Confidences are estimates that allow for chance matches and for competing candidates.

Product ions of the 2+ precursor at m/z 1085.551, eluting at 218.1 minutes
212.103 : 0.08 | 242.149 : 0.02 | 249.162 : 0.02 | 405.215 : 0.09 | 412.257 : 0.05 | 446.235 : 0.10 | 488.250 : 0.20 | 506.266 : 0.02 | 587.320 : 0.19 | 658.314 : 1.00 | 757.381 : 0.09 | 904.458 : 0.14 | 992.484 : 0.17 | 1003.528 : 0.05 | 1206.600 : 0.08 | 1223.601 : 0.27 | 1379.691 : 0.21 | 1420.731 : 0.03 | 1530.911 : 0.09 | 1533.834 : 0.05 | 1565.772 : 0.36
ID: YIQTVWGVGYVFVPDGNAGK (very high, 99%)
PTMs: none
Molecular formula: C103H148N24O28
Explained intensity: 84%
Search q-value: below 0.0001
From protein: DNA-binding dual transcriptional regulator OmpR (ompR, Q88R87)
Organism: Pseudomonas putida
Annotated peaks: {"242.149": "int(IQ)", "249.162": "a2", "405.215": "b3", "446.235": "y5", "488.250": "b4-H2O", "506.266": "b4", "587.320": "b5-H2O", "658.314": "y7", "757.381": "y8", "904.458": "y9", "1003.528": "y10", "1223.601": "y12", "1379.691": "y14", "1565.772": "y15"}

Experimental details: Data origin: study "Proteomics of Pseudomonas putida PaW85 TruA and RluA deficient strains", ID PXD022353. The analysed material came from Pseudomonas putida KT2440. Cleavage enzyme: trypsin. The peptides were measured on LTQ Orbitrap XL.